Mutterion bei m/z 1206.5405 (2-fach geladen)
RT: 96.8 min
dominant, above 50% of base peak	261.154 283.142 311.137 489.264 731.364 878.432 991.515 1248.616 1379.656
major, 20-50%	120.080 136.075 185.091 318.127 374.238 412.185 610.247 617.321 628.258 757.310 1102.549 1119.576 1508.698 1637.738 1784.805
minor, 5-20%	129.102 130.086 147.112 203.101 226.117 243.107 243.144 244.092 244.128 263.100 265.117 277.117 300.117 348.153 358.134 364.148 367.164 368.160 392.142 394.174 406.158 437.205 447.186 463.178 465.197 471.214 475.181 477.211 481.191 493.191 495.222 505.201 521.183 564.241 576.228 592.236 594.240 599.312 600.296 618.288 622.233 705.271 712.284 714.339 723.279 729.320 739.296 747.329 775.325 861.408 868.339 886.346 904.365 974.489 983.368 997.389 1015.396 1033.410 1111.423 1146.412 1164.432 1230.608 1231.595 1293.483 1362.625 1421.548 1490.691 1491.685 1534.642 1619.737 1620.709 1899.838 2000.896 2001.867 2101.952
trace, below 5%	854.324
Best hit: FYTTDFEEMEQLFNQDINK
Match probability: 0.99
Runners-up: nothing close
Mods: none | Formula: C108H154N24O37S | Share of listed intensity explained: 87% | Backbone bonds with an ion: 17 of 18 | Measured neutral mass: 2411.066 Da
Explained peaks:
120.080 → immonium F
129.102 → y1-H2O
130.086 → y1-NH3
136.075 → immonium Y
147.112 → y1
185.091 → TT-H2O internal
203.101 → TT internal
243.107 → NQ internal
243.144 → y2-H2O
244.092 → QD internal
244.128 → y2-NH3
261.154 → y2
263.100 → DF internal
265.117 → YT internal
277.117 → FE internal
283.142 → a2
300.117 → TTD-H2O internal
311.137 → b2
318.127 → TTD internal
358.134 → NQD internal
364.148 → TDF internal
374.238 → y3
392.142 → DFE internal
394.174 → b3-H2O
406.158 → FEE internal
412.185 → b3
465.197 → TTDF internal
471.214 → NQDI internal
481.191 → YTTD internal
489.264 → y4
493.191 → TDFE internal
495.222 → b4-H2O
505.201 → FNQD internal
521.183 → DFEE internal
599.312 → y5-H2O
600.296 → y5-NH3
610.247 → b5-H2O
617.321 → y5
628.258 → b5
714.339 → y6-NH3
731.364 → y6
747.329 → a6
757.310 → b6-H2O
775.325 → b6
861.408 → y7-NH3
878.432 → y7
904.365 → b7
974.489 → y8-NH3
991.515 → y8
1015.396 → b8-H2O
1033.410 → b8
1102.549 → y9-NH3
1119.576 → y9
1230.608 → y10-H2O
1231.595 → y10-NH3
1248.616 → y10
1293.483 → b10
1362.625 → y11-NH3
1379.656 → y11
1421.548 → b11
1490.691 → y12-H2O
1491.685 → y12-H2O isotope
1508.698 → y12
1534.642 → b12
1619.737 → y13-H2O
1620.709 → y13-NH3
1637.738 → y13
1784.805 → y14
1899.838 → y15
2000.896 → y16

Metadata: Taxonomy: Marchantia polymorpha. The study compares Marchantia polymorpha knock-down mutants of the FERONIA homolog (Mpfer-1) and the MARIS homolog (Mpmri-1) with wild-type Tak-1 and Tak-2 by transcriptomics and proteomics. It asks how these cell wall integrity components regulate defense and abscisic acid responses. The sample: run type: fraction series; material: thallus with rhizoids; pooled conditions: Tak-1, Tak-2, Mpfer-1, Mpmri-1; extract: strong cation exchange fractionation; fraction: SCX fraction 7. Proteolytic enzyme: trypsin. Spectra were recorded on Q Exactive Plus using HCD fragmentation.